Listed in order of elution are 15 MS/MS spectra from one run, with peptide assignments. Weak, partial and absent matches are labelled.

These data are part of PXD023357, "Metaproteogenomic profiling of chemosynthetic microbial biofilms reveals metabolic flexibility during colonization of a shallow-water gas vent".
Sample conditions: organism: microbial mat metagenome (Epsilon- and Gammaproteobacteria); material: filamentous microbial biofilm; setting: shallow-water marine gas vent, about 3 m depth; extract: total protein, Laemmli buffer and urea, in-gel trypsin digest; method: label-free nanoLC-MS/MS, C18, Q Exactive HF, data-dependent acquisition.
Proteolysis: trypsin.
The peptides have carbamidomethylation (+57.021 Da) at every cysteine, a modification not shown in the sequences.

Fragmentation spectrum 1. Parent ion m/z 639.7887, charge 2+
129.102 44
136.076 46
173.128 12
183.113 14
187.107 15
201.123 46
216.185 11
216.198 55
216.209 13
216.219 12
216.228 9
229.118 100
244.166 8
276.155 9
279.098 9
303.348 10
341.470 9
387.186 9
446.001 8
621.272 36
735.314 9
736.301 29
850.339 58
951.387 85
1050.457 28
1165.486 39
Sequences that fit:
  IDVTNN[Deamidated]TDEEK	90%
  IDVTN[Deamidated]NTDEEK	10%
The fragments leave the site open.
Mods: deamidation on N6
Formula: C51H83N13O25
Monoisotopic mass: 1277.5623 Da
Error: +0.4 ppm
Peak identities under the best match: 129.102 [y1-H2O] | 201.123 [a2] | 229.118 [b2] | 276.155 [y2] | 387.186 [y3-H2O] | 621.272 [y5] | 736.301 [y6] | 850.339 [y7] | 951.387 [y8] | 1050.457 [y9] | 1165.486 [y10]

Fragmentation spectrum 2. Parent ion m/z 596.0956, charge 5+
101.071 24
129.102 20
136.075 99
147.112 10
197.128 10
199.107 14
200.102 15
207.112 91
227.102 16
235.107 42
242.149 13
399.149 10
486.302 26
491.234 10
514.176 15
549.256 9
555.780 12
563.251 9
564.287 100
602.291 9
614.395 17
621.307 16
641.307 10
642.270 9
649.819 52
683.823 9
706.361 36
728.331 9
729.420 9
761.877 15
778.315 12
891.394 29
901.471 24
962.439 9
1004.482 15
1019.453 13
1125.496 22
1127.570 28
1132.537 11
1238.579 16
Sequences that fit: no confident match

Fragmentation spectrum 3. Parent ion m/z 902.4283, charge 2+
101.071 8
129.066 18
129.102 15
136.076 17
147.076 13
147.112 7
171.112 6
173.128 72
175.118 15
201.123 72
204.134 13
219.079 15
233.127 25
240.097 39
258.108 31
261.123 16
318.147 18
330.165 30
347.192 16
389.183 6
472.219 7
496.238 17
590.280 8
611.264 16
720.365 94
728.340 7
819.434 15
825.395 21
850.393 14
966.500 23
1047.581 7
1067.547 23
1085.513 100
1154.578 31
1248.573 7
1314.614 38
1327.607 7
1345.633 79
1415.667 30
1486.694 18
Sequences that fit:
  SLEQPYPYTLDYEGK at M+1	99%
Mods: none
Formula: C83H119N17O28
Monoisotopic mass: 1801.8410 Da
Peak identities: 101.071 [imm Q] | 129.102 [y1-H2O] | 136.076 [imm Y] | 147.112 [y1] | 173.128 [a2] | 201.123 [b2] | 204.134 [y2] | 233.127 [PY-CO internal] | 240.097 [EQ-H2O internal] | 258.108 [EQ internal] | 261.123 [PY internal] | 330.165 [b3] | 389.183 [QPY internal] | 496.238 [y4] | 590.280 [PYTLD internal] | 611.264 [y5] | 728.340 [y12-H2O^2] | 825.395 [y7] | 1085.513 [y9] | 1248.573 [y10] | 1327.607 [y11-H2O] | 1345.633 [y11]

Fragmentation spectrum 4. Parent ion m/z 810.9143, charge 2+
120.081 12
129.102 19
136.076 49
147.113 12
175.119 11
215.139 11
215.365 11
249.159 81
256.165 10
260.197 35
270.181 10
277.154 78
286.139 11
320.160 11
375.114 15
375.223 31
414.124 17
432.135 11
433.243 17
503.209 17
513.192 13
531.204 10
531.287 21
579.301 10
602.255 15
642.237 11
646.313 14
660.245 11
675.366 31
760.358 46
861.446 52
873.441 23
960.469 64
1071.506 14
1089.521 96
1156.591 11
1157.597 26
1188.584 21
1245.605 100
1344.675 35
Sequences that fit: none found

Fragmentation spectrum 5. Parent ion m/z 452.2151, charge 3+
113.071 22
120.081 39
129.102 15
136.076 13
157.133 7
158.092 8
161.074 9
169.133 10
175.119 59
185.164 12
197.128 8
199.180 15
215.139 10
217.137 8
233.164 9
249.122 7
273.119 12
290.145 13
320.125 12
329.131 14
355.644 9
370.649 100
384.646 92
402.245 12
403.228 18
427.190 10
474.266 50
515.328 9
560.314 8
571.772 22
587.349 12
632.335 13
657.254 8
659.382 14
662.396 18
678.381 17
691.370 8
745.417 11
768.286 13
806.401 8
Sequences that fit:
  SGPYVPEIAIDR, carrying a calcium ion in place of two protons (+37.947 Da) at an undetermined site	40%
  something unlisted	60%
Peak identities: 136.076 [imm Y] | 158.092 [y1-NH3] | 175.119 [y1] | 273.119 [y2-NH3] | 290.145 [y2] | 403.228 [y3] | 474.266 [y4] | 587.349 [y5] | 768.286 [b7]

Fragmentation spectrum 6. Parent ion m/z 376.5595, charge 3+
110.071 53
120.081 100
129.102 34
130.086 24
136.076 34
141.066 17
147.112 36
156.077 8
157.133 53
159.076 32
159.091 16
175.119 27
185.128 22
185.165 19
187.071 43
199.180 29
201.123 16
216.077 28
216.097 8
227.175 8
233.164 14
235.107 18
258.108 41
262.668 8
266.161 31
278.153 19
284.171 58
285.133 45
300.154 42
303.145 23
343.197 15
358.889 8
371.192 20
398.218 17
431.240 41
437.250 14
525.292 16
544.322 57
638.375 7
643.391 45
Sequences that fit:
  LADALVIFHK at M+1	99%
Mods: none
Formula: C54H87N13O13
Monoisotopic mass: 1125.6546 Da
Peak identities: 110.071 [imm H] | 120.081 [imm F] | 129.102 [y1-H2O] | 130.086 [y1-NH3] | 147.112 [y1] | 157.133 [a2] | 159.076 [AD-CO internal] | 185.128 [b2] | 187.071 [AD internal] | 258.108 [ADA internal] | 266.161 [y2-H2O] | 284.171 [y2] | 285.133 [FH internal] | 300.154 [b3] | 343.197 [a4] | 371.192 [b4] | 398.218 [IFH internal] | 431.240 [y3] | 544.322 [y4] | 643.391 [y5]

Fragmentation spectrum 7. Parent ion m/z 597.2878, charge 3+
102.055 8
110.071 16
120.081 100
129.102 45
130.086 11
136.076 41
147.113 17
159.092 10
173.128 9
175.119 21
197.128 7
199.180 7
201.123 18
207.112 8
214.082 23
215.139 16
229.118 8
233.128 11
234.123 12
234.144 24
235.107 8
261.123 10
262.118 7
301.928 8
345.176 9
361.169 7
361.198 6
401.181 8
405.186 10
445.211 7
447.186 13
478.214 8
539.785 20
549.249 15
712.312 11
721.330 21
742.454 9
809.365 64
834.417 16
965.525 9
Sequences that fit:
  NFKPSM[Oxidation]LFPYADT[Formyl]SK	80%
  NFKPSM[Oxidation]LFPYADTS[Formyl]K	5%
  something unlisted	15%
The fragments leave the site open.
Peak identities under the best match: 120.081 [imm F] | 129.102 [y1-H2O] | 130.086 [y1-NH3] | 136.076 [imm Y] | 147.113 [y1] | 207.112 [YA-CO internal] | 233.128 [PY-CO internal] | 234.123 [a2] | 234.144 [y2] | 235.107 [YA internal] | 261.123 [PY internal] | 262.118 [b2] | 345.176 [y3-H2O] | 361.169 [b6^2] | 405.186 [y7^2] | 445.211 [PSM[Oxidation]L internal] | 447.186 [PYAD internal] | 478.214 [y4] | 549.249 [y5] | 712.312 [y6] | 721.330 [b6] | 809.365 [y7] | 834.417 [b7]

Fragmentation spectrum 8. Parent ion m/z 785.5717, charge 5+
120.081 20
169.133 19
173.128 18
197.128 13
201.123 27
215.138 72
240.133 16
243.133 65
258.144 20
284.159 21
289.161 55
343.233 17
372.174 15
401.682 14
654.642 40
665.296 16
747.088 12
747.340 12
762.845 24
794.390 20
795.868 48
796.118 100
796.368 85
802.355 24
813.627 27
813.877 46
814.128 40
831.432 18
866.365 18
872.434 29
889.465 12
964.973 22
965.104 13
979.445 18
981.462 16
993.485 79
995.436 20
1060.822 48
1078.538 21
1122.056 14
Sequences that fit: no reliable match

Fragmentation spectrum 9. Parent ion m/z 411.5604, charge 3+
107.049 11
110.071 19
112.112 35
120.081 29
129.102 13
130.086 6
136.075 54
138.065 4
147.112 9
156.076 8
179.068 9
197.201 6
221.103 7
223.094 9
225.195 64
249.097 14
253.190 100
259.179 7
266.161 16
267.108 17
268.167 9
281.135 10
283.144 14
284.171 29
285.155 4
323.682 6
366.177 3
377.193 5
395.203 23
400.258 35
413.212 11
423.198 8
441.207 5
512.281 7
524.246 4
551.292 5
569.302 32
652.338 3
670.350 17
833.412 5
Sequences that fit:
  [Delta:H(2)C(2)]-ILFYTGVEHK	90%
Mods: an acetaldehyde adduct on the N-terminus
Monoisotopic mass: 1231.6601 Da
Error: -0.6 ppm
Peak identities: 110.071 [imm H] | 112.112 [a1] | 120.081 [imm F] | 129.102 [y1-H2O] | 130.086 [y1-NH3] | 136.075 [imm Y] | 147.112 [y1] | 225.195 [a2] | 249.097 [EH-H2O internal] | 253.190 [b2] | 266.161 [y2-H2O] | 267.108 [EH internal] | 284.171 [y2] | 285.155 [y5^2] | 366.177 [VEH internal] | 395.203 [y3-H2O] | 400.258 [b3] | 413.212 [y3] | 423.198 [GVEH internal] | 512.281 [y4] | 551.292 [y5-H2O] | 569.302 [y5] | 652.338 [y6-H2O] | 670.350 [y6] | 833.412 [y7]

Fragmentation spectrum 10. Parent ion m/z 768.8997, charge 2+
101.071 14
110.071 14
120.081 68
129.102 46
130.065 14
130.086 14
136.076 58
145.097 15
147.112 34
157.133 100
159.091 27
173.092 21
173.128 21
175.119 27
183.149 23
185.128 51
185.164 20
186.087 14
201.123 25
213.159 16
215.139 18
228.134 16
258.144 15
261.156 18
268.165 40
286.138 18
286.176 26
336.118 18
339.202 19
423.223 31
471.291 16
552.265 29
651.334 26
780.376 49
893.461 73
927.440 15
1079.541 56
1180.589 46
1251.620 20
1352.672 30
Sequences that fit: not identified

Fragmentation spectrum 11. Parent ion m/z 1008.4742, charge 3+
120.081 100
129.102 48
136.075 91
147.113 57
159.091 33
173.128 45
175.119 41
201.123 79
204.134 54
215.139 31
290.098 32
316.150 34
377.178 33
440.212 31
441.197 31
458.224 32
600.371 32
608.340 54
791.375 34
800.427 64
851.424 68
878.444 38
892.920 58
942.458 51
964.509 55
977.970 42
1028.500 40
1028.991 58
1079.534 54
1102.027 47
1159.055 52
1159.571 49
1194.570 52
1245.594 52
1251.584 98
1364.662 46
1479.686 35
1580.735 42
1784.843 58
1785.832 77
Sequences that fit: no reliable match

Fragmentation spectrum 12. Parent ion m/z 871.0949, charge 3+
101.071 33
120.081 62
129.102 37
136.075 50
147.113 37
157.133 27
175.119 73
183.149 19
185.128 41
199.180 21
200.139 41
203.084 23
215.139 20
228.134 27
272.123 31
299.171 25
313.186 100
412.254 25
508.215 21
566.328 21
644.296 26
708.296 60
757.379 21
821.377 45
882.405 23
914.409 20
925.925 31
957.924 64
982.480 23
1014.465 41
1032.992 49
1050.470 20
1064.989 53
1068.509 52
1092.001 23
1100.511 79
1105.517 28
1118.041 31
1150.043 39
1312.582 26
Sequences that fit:
  KCSLTGKWTNDLGSNMTIGAVNSR at M+1	55%
  something unlisted	45%
Peak identities: 175.119 [y1] | 982.480 [y18^2] | 1032.992 [b19^2] | 1068.509 [b20^2] | 1118.041 [b21^2]

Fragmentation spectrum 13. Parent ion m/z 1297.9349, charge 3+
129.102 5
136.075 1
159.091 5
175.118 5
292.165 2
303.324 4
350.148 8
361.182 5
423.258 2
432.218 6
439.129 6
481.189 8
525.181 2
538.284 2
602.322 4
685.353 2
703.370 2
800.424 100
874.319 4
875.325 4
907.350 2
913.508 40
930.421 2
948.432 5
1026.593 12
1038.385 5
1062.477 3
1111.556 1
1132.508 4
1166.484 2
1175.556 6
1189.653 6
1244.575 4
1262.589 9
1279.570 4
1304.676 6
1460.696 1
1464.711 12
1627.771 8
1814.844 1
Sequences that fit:
  EDKIEMSLN[Deamidated]LSPTWSETNWYCDYILPTGLAGER at M+2	55%
  EDKIEMSLNLSPTWSETN[Deamidated]WYCDYILPTGLAGER at M+2	30%
  something unlisted	15%
Peak identities under the best match: 136.075 [imm Y] | 159.091 [imm W] | 175.118 [y1] | 350.148 [WY internal] | 361.182 [y3] | 432.218 [y4] | 439.129 [YCD internal] | 602.322 [y6] | 703.370 [y7] | 800.424 [y8] | 913.508 [y9] | 1026.593 [y10] | 1189.653 [y11] | 1244.575 [b11-NH3] | 1304.676 [y12] | 1464.711 [y13] | 1627.771 [y14] | 1814.844 [y31-NH3^2]

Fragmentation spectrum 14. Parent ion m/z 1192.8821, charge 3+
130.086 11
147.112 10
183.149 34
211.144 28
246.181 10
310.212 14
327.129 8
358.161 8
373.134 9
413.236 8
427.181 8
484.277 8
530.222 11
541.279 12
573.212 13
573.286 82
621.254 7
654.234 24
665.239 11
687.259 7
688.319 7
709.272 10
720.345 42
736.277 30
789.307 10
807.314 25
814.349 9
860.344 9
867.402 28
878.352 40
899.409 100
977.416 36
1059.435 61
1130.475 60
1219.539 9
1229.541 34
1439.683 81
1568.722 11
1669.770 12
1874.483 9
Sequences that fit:
  ADADAEYAAVIEIN[Deamidated]MSEITEPIVACPNDPDDVK	65%
  ADADAEYAAVIEINMSEITEPIVACPNDPDDVK at M+1	25%
Either deamidation, or the instrument picked a heavier isotope.
Peak identities under the best match: 130.086 [y1-NH3] | 147.112 [y1] | 183.149 [PI-CO internal] | 211.144 [PI internal] | 246.181 [y2] | 310.212 [PIV internal] | 327.129 [PND internal] | 358.161 [EIN[Deamidated] internal] | 373.134 [b4] | 413.236 [AVIE internal] | 427.181 [PDDV internal] | 530.222 [y9^2] | 541.279 [PIVAC internal] | 573.212 [b6] | 573.286 [y5] | 654.234 [PNDPDD internal] | 688.319 [y6] | 720.345 [y13^2] | 736.277 [b7] | 789.307 [b8-H2O] | 807.314 [b8] | 860.344 [b9-H2O] | 878.352 [b9] | 899.409 [y8] | 977.416 [b10] | 1059.435 [y9] | 1130.475 [y10] | 1219.539 [b12] | 1229.541 [y11] | 1439.683 [y13] | 1568.722 [y14] | 1669.770 [y15]

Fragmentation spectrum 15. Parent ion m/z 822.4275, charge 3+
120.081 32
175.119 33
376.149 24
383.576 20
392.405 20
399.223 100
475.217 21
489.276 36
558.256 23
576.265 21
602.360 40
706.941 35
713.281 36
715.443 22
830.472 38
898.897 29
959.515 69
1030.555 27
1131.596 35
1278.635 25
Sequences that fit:
  LGLDIPDYVTVM[Oxidation]TAEDIINTVR at M+1	90%
Mods: oxidation on M12
Formula: C108H178N26O37S
Monoisotopic mass: 2463.2567 Da
Peak identities: 175.119 [y1] | 376.149 [PDY internal] | 399.223 [b4] | 475.217 [PDYV internal] | 489.276 [y4] | 576.265 [PDYVT internal] | 602.360 [y5] | 715.443 [y6] | 830.472 [y7] | 959.515 [y8] | 1030.555 [y9] | 1131.596 [y10] | 1278.635 [y11]